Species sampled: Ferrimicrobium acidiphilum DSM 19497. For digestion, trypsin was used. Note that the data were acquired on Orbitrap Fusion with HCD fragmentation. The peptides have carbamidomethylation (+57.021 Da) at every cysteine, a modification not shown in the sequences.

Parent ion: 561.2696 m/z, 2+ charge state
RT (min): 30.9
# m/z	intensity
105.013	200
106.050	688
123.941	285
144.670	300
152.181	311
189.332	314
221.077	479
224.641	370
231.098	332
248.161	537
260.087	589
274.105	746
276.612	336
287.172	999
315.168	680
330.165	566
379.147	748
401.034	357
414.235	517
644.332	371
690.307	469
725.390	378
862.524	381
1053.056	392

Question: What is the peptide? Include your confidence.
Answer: GSGLVTEVTGDS (almost certain)

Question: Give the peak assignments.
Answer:
mz,ion
106.050,y1
221.077,y2
379.147,y4
315.168,b4
414.235,b5
644.332,b7
260.087,y3-H2O
725.390,b8-H2O
287.172,a4
231.098,int TE
274.105,int TGD
330.165,int VTE

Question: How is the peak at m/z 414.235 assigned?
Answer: That's b5 at m/z 414.235, in other words the first 5 residues (GSGLV), charge 1+.

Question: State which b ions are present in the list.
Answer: b4, b5 and b7.

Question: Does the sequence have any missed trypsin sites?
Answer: It has none.